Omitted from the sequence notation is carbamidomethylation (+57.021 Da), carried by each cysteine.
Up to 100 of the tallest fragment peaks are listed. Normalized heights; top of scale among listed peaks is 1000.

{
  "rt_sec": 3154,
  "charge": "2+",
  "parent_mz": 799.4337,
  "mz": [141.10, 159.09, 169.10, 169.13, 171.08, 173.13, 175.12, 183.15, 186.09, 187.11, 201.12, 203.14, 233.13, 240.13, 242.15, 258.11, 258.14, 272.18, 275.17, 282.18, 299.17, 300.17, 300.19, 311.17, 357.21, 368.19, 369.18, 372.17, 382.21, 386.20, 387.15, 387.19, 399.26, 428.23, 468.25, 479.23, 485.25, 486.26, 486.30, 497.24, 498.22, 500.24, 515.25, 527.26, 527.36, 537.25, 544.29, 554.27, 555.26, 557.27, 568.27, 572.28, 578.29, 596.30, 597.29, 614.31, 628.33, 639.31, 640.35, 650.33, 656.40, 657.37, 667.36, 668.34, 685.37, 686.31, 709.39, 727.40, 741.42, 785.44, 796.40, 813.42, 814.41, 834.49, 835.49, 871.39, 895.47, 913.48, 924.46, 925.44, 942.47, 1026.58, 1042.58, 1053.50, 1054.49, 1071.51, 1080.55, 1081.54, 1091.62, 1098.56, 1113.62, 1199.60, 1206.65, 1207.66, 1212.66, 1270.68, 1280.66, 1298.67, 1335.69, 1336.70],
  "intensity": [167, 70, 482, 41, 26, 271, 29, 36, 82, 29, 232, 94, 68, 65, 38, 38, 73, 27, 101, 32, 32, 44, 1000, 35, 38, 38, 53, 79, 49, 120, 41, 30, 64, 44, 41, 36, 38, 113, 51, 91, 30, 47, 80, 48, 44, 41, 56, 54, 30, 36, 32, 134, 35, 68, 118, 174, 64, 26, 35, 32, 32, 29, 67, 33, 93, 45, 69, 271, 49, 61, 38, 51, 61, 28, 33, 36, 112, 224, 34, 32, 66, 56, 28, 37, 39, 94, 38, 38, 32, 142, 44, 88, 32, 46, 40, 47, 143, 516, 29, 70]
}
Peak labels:
ion	m/z
y2 +AI	203.14
y3 +P	300.19
y4 +V	399.26
y5 +K	527.36
y6 +E	656.40
y7 +E	785.44
y9 +LQ	1026.58
y10 +W	1212.66
b2 +SL	201.12
b3 +G	258.14
b4 +Q	386.20
b5 +W	572.28
b6 +L	685.37
b7 +Q	813.42
b8 +E	942.47
b9 +E	1071.51
b10 +K	1199.60
b11 +V	1298.67
y3-H2O	282.18
b3-H2O	240.13
b4-H2O	368.19
b4-NH3	369.18
b5-H2O	554.27
b5-NH3	555.26
b6-H2O	667.36
b6-NH3	668.34
b7-NH3	796.40
b8-H2O	924.46
b8-NH3	925.44
b9-H2O	1053.50
b9-NH3	1054.49
b11-H2O	1280.66
a2	173.13
a5	544.29
a6	657.37
a11	1270.68
int(PA-CO)	141.10
int(PA)	169.10
int(GQ)	186.09
int(LQ)	242.15
int(QE)	258.11
int(WL-CO)	272.18
int(LGQ)	299.17
int(WL)	300.17
int(EKV)	357.21
int(GQW)	372.17
int(QEE)	387.15
int(EEK)	387.19
int(QWL)	428.23
int(LGQW)	485.25
int(EEKV)	486.26
int(LQEE)	500.24
int(QEEK)	515.25
int(WLQE)	557.27
imm(W)	159.09
Peptide call: SLGQWLQEEKVPAI (prob. 99%)
Calculated mass: 1596.8512 Da
Error: +1.1 ppm
Share of listed intensity explained: 66%
Cleavages seen: 11 of 13
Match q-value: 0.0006
Taxon: Homo sapiens
Precursor neutral mass: 1596.853 Da
Order not fixed by the main ion series: S1-L2, A13-I14

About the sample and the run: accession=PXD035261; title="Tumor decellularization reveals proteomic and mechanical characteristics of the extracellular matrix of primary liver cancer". The sample analysed here came from Homo sapiens. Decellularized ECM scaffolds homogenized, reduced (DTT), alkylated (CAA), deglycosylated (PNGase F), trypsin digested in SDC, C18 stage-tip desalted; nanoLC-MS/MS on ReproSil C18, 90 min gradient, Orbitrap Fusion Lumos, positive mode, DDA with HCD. Digestion: trypsin. These are HCD spectra acquired on Orbitrap Fusion Lumos.